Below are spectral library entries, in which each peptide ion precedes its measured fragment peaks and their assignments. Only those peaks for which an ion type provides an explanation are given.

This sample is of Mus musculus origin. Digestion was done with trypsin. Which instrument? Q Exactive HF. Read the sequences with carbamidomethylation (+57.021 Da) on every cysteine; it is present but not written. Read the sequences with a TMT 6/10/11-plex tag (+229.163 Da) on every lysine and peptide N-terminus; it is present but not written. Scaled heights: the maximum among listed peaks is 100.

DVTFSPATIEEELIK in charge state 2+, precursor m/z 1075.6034
| 120.081 | 4 | imm. F
| 141.103 | 4 | int PA-CO
| 169.097 | 4 | int PA
| 215.139 | 3 | int TI
| 230.170 | 100 | cleaved tag
| 252.134 | 6 | int PAT-H2O
| 270.145 | 9 | int PAT
| 345.197 | 86 | b1
| 376.276 | 63 | y1
| 383.229 | 4 | int PATI
| 416.270 | 35 | a2
| 444.266 | 42 | b2
| 489.359 | 20 | y2
| 512.270 | 4 | int PATIE
| 517.318 | 5 | a3
| 527.302 | 11 | b3-H2O
| 545.313 | 47 | b3
| 602.445 | 21 | y3
| 664.387 | 27 | a4
| 674.370 | 12 | b4-H2O
| 692.381 | 25 | b4
| 731.485 | 10 | y4
| 751.420 | 11 | a5
| 761.403 | 12 | b5-H2O
| 779.415 | 48 | b5
| 860.528 | 13 | y5
| 947.504 | 10 | b7
| 989.571 | 4 | y6
| 1030.536 | 4 | b8-H2O
| 1048.550 | 11 | b8
| 1203.700 | 5 | y8
| 1371.792 | 6 | y10
| 1548.762 | 4 | b12
Confidence: very high

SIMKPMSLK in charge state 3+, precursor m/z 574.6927
| 230.170 | 100 | cleaved tag
| 289.207 | 7 | a1
| 317.202 | 21 | b1
| 376.276 | 39 | y1
| 402.291 | 8 | a2
| 430.286 | 23 | b2
| 459.796 | 8 | b4++
| 489.360 | 6 | y2
| 533.332 | 3 | a3
| 561.327 | 13 | b3
| 576.393 | 10 | y3
| 617.358 | 4 | b7++
| 646.896 | 3 | y7++
| 689.423 | 3 | y4-H2O
| 707.433 | 4 | y4
| 804.485 | 30 | y5
Confidence: very high